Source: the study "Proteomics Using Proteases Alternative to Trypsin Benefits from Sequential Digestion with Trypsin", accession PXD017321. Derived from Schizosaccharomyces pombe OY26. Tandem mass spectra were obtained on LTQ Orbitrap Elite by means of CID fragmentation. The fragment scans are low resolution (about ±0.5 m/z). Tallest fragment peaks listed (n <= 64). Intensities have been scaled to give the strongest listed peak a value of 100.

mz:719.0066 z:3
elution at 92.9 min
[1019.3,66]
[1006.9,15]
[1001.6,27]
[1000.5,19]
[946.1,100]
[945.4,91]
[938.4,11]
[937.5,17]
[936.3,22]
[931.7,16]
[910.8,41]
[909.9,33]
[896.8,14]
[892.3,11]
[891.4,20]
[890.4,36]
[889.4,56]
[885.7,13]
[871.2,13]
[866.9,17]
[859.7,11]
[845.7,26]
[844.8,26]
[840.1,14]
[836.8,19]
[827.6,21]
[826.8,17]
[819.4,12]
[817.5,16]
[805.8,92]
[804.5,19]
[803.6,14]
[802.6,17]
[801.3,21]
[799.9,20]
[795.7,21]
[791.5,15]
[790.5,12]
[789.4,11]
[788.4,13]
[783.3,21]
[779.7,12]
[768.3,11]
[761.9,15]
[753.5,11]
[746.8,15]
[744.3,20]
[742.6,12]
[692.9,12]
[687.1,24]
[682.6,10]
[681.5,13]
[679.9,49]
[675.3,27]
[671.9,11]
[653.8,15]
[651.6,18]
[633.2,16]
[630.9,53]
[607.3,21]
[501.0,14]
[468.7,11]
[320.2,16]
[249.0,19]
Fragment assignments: b_17^2 = 945.4 | b_8 = 889.4 | b_8 13C = 890.4 | b_16^2 = 909.9 | b_15^2 = 844.8 | b_14^2 = 795.7 | y_3-H2O = 320.2 | b_7 = 790.5
Candidate: DAC(+57.02)IAKMVPSKPMC(+57.02)VEAFT, probability 90%
Modifications: carbamidomethylation on C3 and carbamidomethylation on C14 | Error: -0.1 ppm | Bond coverage: 6 of 18 | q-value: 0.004 | Precursor neutral mass: 2153.998 Da